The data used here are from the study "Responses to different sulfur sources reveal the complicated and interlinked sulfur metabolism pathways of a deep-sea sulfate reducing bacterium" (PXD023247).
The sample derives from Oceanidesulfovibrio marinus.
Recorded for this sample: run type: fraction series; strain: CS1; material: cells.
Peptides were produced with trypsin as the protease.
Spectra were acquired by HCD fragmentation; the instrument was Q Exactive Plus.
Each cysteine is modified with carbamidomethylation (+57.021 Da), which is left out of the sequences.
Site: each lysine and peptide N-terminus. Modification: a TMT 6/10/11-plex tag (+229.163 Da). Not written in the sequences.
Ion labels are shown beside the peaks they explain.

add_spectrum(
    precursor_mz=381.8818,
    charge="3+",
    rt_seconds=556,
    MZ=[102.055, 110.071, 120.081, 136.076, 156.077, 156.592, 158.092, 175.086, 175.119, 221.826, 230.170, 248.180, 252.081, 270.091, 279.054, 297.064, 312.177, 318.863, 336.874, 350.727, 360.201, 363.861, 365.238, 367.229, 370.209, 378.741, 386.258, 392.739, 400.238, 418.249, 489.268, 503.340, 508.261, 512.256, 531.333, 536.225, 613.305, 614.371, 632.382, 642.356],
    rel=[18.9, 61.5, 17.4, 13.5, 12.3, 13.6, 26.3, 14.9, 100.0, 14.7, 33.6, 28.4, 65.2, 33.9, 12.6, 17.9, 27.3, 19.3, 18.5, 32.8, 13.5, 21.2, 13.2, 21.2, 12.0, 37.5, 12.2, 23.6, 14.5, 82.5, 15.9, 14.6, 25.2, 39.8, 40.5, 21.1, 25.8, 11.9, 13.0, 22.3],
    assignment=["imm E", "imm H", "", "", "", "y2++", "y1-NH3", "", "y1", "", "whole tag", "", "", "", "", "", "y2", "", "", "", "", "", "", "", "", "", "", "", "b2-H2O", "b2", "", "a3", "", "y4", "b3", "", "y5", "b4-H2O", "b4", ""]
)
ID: TSLTEAHR
Confidence: 98%
Monoisotopic mass: 1142.6247 Da; Intensity explained: 49%; Residues whose order the peaks leave open: T1-S2, E5-A6